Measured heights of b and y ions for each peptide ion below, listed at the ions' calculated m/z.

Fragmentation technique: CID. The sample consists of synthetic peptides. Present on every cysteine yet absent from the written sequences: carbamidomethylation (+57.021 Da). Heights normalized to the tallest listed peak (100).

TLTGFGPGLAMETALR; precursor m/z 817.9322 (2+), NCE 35
288.203	6	y_2+
316.187	2	b_3+
359.240	3	y_3+
373.208	3	b_4+
460.288	21	y_4+
520.277	9	b_5+
529.787	10	y_10++
558.298	11	y_11++
577.298	9	b_6+
589.330	12	y_5+
631.832	12	y_12++
660.342	22	y_13++
674.351	2	b_7+
710.866	100	y_14++
720.371	21	y_6+
731.372	6	b_8+
767.408	11	y_15++
791.408	49	y_7+
844.456	9	b_9+
904.492	7	y_8+
915.493	4	b_10+
961.514	4	y_9+
1046.534	6	b_11+
1058.566	72	y_10+
1115.588	84	y_11+
1175.577	12	b_12+
1262.656	11	y_12+
1276.624	10	b_13+
1319.678	12	y_13+
1347.661	4	b_14+
1420.725	6	y_14+
1460.745	8	b_15+

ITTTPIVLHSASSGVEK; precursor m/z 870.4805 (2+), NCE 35
276.155	2	y_2+
316.187	2	b_3+
375.224	3	y_3+
417.234	3	b_4+
432.245	8	y_4+
451.222	2	y_9++
488.795	1	b_9++
507.764	2	y_10++
514.287	3	b_5+
519.277	6	y_5+
532.311	2	b_10++
557.299	5	y_11++
567.830	2	b_11++
606.309	9	y_6+
611.346	5	b_12++
613.841	3	y_12++
627.371	5	b_6+
654.862	6	b_13++
662.367	64	y_13++
677.346	9	y_7+
683.372	1	b_14++
712.891	34	y_14++
726.440	8	b_7+
732.906	8	b_15++
763.415	44	y_15++
764.378	47	y_8+
813.938	14	y_16++
839.524	34	b_8+
901.437	56	y_9+
976.583	11	b_9+
1014.521	53	y_10+
1063.615	7	b_10+
1113.590	26	y_11+
1134.652	6	b_11+
1221.684	6	b_12+
1226.674	8	y_12+
1308.716	3	b_13+
1323.727	100	y_13+
1365.737	2	b_14+
1424.774	5	y_14+
1464.806	10	b_15+
1525.822	4	y_15+
1593.848	6	b_16+

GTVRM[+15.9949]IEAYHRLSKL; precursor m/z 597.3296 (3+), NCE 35
260.197	10	y_2+
347.229	10	y_3+
377.240	30	y_6++
437.726	10	b_8++
458.772	20	y_7++
460.313	10	y_4+
494.290	90	y_8++
558.812	10	y_9++
561.281	40	b_5+
587.787	100	b_10++
616.414	30	y_5+
665.838	40	b_11++
722.380	40	b_12++
753.473	50	y_6+
765.896	50	b_13++
766.922	20	y_12++
803.408	50	b_7+
829.943	70	b_14++
874.445	40	b_8+
916.536	20	y_7+
987.573	20	y_8+
1037.508	20	b_9+

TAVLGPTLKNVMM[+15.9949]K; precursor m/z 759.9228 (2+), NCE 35
272.160	25	b_3+
294.148	8	y_2+
385.245	8	b_4+
425.189	17	y_3+
442.266	17	b_5+
498.298	17	b_10++
539.319	25	b_6+
567.804	67	y_10++
613.352	33	b_12++
624.346	92	y_11++
638.300	33	y_5+
673.880	58	y_12++
686.870	25	b_13++
766.395	8	y_6+
879.479	8	y_7+
995.588	8	b_10+
1077.579	100	y_9+
1094.657	25	b_11+
1134.601	100	y_10+
1225.697	25	b_12+
1247.685	25	y_11+
1372.733	8	b_13+

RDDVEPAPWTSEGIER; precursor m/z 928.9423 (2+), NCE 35
272.135	4	b_2+
387.162	33	b_3+
474.267	19	y_4+
486.231	8	b_4+
603.310	1	y_5+
615.273	45	b_5+
690.342	3	y_6+
712.326	2	b_6+
720.823	1	b_13++
783.363	18	b_7+
791.389	4	y_7+
880.416	2	b_8+
977.469	1	y_8+
1066.495	6	b_9+
1074.521	16	y_9+
1145.559	2	y_10+
1167.543	4	b_10+
1242.611	100	y_11+
1254.575	2	b_11+
1371.654	11	y_12+
1383.618	24	b_12+
1440.639	4	b_13+
1470.722	57	y_13+
1553.723	3	b_14+
1585.749	17	y_14+
1682.766	18	b_15+
1700.776	6	y_15+

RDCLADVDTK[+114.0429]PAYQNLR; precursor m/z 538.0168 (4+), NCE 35
175.119	1	y_1+
265.656	3	y_4++
272.135	2	b_2+
273.129	6	b_4++
288.203	2	y_2+
308.647	24	b_5++
347.188	7	y_5++
366.161	15	b_6++
402.246	26	y_3+
415.695	39	b_7++
430.203	1	b_10+++
431.233	39	y_7++
432.166	12	b_3+
440.562	9	y_10+++
462.554	2	b_11+++
473.208	27	b_8++
486.233	3	b_12+++
511.927	25	y_12+++
523.732	8	b_9++
530.305	11	y_4+
545.250	26	b_4+
552.301	18	y_8++
573.300	2	y_14+++
583.274	3	b_14+++
602.825	55	y_9++
616.287	23	b_5+
621.288	3	b_15+++
626.644	3	y_15+++
644.801	12	b_10++
660.339	100	y_10++
664.986	2	y_16+++
693.368	8	y_5+
709.873	13	y_11++
728.846	13	b_12++
731.314	52	b_6+
764.405	1	y_6+
767.386	31	y_12++
802.905	5	y_13++
810.378	2	b_13++
830.383	5	b_7+
861.458	6	y_7+
945.409	1	b_8+

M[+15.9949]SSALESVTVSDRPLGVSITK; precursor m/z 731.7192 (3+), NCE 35
235.075	11	b_2+
248.160	1	y_2+
274.176	2	y_5++
322.107	3	b_3+
359.229	1	y_7++
361.245	2	y_3+
393.144	6	b_4+
448.277	4	y_4+
485.806	11	y_9++
506.228	7	b_5+
543.319	5	y_10++
547.345	2	y_5+
586.835	21	y_11++
604.366	2	y_6+
635.271	5	b_6+
636.370	13	y_12++
686.893	26	y_13++
690.327	2	b_13++
717.451	3	y_7+
722.303	24	b_7+
736.428	1	y_14++
738.854	1	b_14++
779.944	52	y_15++
795.396	3	b_15++
814.503	17	y_8+
821.371	4	b_8+
823.906	2	b_16++
844.465	96	y_16++
873.441	1	b_17++
901.007	87	y_17++
922.419	2	b_9+
936.525	100	y_18++
970.604	6	y_9+
973.499	2	b_19++
980.042	98	y_19++
1023.557	21	y_20++
1172.663	1	y_11+
1223.546	1	b_12+

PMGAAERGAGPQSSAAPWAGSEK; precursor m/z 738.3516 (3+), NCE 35
229.101	3	b_2+
286.122	3	b_3+
357.159	4	b_4+
387.693	3	y_7++
420.209	3	y_4+
421.203	2	b_9++
428.196	3	b_5+
491.246	4	y_5+
557.239	3	b_6+
562.269	13	b_12++
605.785	9	b_13++
649.301	9	b_14++
658.318	10	y_13++
677.325	7	y_6+
684.820	18	b_15++
686.828	8	y_14++
713.340	5	b_7+
720.338	37	b_16++
722.347	3	y_15++
768.865	3	b_17++
770.361	1	b_8+
774.378	51	y_7+
828.908	7	y_17++
841.398	10	b_9+
845.415	27	y_8+
861.904	2	b_18++
893.429	11	y_18++
897.423	2	b_19++
898.420	9	b_10+
916.452	15	y_9+
925.934	2	b_20++
928.948	23	y_19++
964.466	7	y_20++
969.450	1	b_21++
992.977	100	y_21++
995.473	12	b_11+
1003.484	11	y_10+
1058.497	17	y_22++
1090.516	12	y_11+
1123.531	2	b_12+
1372.649	1	y_14+
1439.670	1	b_16+